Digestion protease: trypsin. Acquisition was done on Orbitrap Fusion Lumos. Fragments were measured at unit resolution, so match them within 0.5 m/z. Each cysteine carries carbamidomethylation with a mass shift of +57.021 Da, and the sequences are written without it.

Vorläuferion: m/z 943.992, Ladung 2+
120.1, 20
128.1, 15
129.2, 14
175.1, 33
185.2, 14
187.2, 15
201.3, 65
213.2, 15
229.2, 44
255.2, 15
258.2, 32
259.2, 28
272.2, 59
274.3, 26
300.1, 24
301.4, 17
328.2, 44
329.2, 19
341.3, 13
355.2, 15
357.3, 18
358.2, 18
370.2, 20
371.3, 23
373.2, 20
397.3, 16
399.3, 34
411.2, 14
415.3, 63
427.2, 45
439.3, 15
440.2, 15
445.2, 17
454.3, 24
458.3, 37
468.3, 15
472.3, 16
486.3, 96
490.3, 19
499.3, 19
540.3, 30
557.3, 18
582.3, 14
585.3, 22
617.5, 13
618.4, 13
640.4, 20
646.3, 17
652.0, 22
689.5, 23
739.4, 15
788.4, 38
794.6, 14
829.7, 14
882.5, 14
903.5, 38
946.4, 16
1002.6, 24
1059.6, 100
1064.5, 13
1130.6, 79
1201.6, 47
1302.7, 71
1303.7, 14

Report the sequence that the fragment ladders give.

The precursor at m/z 943.992 with charge 2+ has a neutral mass of 1885.969 Da.

For the y series, read from the C-terminus and start from water plus a proton (19.018):
y1 175.1: +156.1 = R
y2 274.3: +99.2 = V
y4 490.3: +216.0 = tentatively D + T, or E + S, order unknown
y5 618.4: +128.1 = K/Q
y6 689.5: +71.1 = A
y7 788.4: +98.9 = V
y8 903.5: +115.1 = D
y9 1002.6: +99.1 = V
y10 1059.6: +57.0 = G
y11 1130.6: +71.0 = A
y12 1201.6: +71.0 = A
y13 1302.7: +101.1 = T
Interval from the last y ion to the full peptide (MH+): 584.3 = an open gap

In the b series, reading runs from the N-terminus and begins at a proton (1.007):
b2 229.2: +228.2 = tentatively D + L/I, or E + V, or M + P, or N + N, order unknown
b3 300.1: +70.9 = A
b4 415.3: +115.2 = D
b5 486.3: +71.0 = A
b6 585.3: +99.0 = V

Reading, N- to C-terminus: (228.2 Da)ADAVTAAGVDVA(K/Q)(216.0 Da)VR (unresolved stretches are given as masses).

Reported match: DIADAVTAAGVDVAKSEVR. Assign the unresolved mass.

Gap 228.2 -> DI (228.111)
Gap 216.0 -> SE (216.075)
Whole peptide: calculated 1885.975 Da, measured 1885.969.

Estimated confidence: 99%
Explained peaks:
ion	m/z
y10+	1059.6
b5+	486.3
y11+	1130.6
y13+	1302.7
a2+	201.3
b4+	415.3
a3+	272.2
y12+	1201.6
b2+	229.2
y7+	788.4
y8+	903.5
a5+	458.3
y1+	175.1
y2+	274.3
y9+	1002.6
b3+	300.1
y6+	689.5
b6+	585.3
y13++	652.0
y4+	490.3
a6+	557.3
y4-H2O+	472.3
b5-H2O+	468.3
b8-H2O+	739.4
y16++	794.6
y13+ 13C	1303.7
y5+	618.4